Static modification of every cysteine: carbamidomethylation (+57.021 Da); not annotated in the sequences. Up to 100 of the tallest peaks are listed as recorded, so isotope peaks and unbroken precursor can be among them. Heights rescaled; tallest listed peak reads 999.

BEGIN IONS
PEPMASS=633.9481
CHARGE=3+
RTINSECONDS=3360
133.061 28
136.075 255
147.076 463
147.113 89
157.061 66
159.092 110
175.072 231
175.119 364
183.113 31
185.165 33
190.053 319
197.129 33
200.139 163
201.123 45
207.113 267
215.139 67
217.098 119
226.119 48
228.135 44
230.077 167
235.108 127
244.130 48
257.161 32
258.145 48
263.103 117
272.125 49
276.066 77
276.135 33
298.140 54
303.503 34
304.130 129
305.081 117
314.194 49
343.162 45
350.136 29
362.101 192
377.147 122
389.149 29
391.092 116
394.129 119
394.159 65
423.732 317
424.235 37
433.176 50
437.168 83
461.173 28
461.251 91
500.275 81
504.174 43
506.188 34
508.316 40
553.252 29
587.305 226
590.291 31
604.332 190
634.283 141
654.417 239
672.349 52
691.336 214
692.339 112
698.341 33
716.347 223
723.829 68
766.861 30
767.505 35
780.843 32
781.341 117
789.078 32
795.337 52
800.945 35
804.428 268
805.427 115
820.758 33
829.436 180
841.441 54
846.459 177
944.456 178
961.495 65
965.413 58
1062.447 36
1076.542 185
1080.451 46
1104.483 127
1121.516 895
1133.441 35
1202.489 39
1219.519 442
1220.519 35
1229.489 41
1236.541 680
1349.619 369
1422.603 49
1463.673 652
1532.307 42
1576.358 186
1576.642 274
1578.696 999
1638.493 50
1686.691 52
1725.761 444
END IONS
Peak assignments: 147.076 a2, 157.061 b2-H2O, 159.092 immonium W, 175.072 b2, 175.119 y1, 200.139 internal-NI-CO, 207.113 internal-SF-CO, 217.098 internal-SF-H2O, 228.135 internal-NI, 230.077 internal-DN, 235.108 internal-SF, 263.103 internal-FD, 276.066 internal-DC, 304.130 b3-H2O, 314.194 y2-NH3, 343.162 internal-DNI, 350.136 internal-SFD, 377.147 internal-FDN, 389.149 internal-IDC, 391.092 internal-DCD, 423.732 y6^2, 424.235 y6^2 13C, 437.168 b4, 500.275 y3-NH3, 504.174 internal-IDCD, 587.305 y4-NH3, 604.332 y4, 716.347 y5-NH3, 723.829 y11-NH3^2, 780.843 y12-H2O^2, 781.341 y12-NH3^2, 829.436 y6-NH3, 846.459 y6, 944.456 y7-NH3, 961.495 y7, 1104.483 y8-NH3, 1121.516 y8, 1219.519 y9-NH3, 1220.519 y9-NH3 13C, 1236.541 y9, 1349.619 y10, 1463.673 y11, 1578.696 y12, 1725.761 y13
Peptide matches:
1. SSFDNIDCDLESWRR | 0.99
Mods: only the fixed ones
Formula: C79H118N24O29S
Bond coverage: 10 of 14
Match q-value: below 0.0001
From protein: F-actin-capping protein subunit alpha (G4LVU9)
Protein positions: 112-126
Order taken from the database: L10-E11, S12-R14

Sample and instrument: The sample comes from Schistosoma mansoni. Conditions of this sample: material: esophageal fragment; time: adult, 45 days after mouse infection. Digest: trypsin.